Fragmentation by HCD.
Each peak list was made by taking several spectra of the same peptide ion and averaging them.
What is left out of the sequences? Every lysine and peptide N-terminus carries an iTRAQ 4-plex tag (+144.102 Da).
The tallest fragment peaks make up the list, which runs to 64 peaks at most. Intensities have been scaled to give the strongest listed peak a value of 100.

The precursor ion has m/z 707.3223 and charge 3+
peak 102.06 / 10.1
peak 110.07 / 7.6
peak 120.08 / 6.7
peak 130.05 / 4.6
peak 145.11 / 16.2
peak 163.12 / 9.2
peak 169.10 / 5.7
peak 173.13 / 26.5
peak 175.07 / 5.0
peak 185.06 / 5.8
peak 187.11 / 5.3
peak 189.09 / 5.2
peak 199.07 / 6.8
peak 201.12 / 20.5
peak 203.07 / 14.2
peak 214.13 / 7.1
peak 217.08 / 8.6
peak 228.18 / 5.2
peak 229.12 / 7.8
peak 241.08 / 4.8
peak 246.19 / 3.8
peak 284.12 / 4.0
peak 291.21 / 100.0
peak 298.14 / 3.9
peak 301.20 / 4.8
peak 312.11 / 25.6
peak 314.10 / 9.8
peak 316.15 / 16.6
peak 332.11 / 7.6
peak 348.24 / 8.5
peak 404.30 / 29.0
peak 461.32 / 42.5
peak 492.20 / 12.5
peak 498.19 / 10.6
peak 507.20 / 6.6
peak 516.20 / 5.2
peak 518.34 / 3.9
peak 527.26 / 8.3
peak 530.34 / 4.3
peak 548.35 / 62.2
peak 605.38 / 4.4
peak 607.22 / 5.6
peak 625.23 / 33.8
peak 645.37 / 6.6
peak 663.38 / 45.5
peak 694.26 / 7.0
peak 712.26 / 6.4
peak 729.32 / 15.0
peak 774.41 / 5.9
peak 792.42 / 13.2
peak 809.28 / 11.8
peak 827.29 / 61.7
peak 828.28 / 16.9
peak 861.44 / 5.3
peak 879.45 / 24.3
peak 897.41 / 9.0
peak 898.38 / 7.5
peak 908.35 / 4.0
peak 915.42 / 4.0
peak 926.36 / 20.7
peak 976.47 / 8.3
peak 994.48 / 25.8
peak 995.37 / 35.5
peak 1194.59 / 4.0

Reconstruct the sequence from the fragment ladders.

Precursor m/z 707.3223, charge 3+, neutral mass 2118.945 Da.

y-ion ladder, read starting at the C-terminus, from H2O plus a proton (19.018):
y1 291.21: +272.19 = K(+144.10)
y2 404.30: +113.09 = L/I
y3 461.32: +57.02 = G
y4 548.35: +87.03 = S
y5 663.38: +115.03 = D
y6 792.42: +129.04 = E
y7 879.45: +87.03 = S
y8 994.48: +115.03 = D
y10 1194.59: +200.11 = perhaps L/I + S, or T + V (order unknown)
Gap between the last y ion and the whole peptide (MH+): 925.36 = an unassigned stretch

b ions read from the N-terminal end; the starting point is a proton (1.007):
b1 312.11: +311.10 = S(+79.97) with the terminal +144.10
b? 625.23: +313.12 = an unassigned stretch
b? 712.26: +87.03 = S
b? 827.29: +115.03 = D
b? 926.36: +99.07 = V

Putting the steps together: S(+79.97)[313.12 Da]SDV[200.11 Da]DSEDSGLK. This is not a full sequence. Leu and Ile weigh the same, so both are written L.

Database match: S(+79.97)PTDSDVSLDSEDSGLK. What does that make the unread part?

313.12 = PTD (calculated 313.127)
200.11 = SL (calculated 200.116)
The peptide's calculated mass is 2118.945 Da.

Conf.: 99%
Interpreted peaks: Imm-E (102.06), tag ion (145.11), int VS-H2O (169.10), int SL-CO (173.13), int DS-CO (175.07), int DS-H2O (185.06), int VS (187.11), int TD-CO (189.09), int TD-H2O (199.07), int SL (201.12), int DS (203.07), int TD (217.08), int LD (229.12), y1 (291.21), int SLD-H2O (298.14), b1 (312.11), int DSE-H2O (314.10), int SLD (316.15), int DSE (332.11), y2 (404.30), y3 (461.32), b3-H2O (492.20), int PTDSD (516.20), b4-H3PO4 (527.26), y4-H2O (530.34), y4 (548.35), b4-H2O (607.22), b4 (625.23), y5-H2O (645.37), y5 (663.38), b5-H2O (694.26), b5 (712.26), b6-H3PO4 (729.32), y6-H2O (774.41), y6 (792.42), b6-H2O (809.28), b6 (827.29), y7-H2O (861.44), y7 (879.45), a7 (898.38), b7-H2O (908.35), b8-H3PO4 (915.42), b7 (926.36), y8-H2O (976.47), y8 (994.48), y10 (1194.59)